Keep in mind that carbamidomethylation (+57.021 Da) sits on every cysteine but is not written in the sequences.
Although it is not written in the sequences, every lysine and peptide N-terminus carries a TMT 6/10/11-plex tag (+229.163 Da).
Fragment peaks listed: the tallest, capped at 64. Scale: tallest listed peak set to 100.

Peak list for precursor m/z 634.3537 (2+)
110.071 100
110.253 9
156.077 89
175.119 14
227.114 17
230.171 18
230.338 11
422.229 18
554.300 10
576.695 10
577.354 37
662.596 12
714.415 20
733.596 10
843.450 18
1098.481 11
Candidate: LYAHEVVAH (confidence 99%)
Elemental formula: C56[13C]4H91N14[15N]O15 | Theoretical neutral mass: 1266.6924 Da | Mass error: +0.4 ppm | Share of listed intensity explained: 81% | From protein: Acyl-CoA dehydrogenase family member 11 (ACAD11, Q709F0) | Order taken from the database: L1-A3
Identified fragments: imm(H) at 110.071; y1 at 156.077; b3 at 577.354; b4 at 714.415; b5 at 843.450; tag ion at 230.171; b5^2+ at 422.229; y2 at 227.114; y5 at 554.300

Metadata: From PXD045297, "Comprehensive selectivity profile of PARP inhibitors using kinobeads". The sample originates from Homo sapiens. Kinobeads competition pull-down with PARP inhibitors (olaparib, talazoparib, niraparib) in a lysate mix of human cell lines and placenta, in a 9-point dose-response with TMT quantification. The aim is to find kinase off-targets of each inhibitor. Sample details: material: lysate mix of HEK293, K-562, HepG2 cells and placenta; method: kinobeads pull-down, TMT labelled. Proteins were proteolysed with trypsin.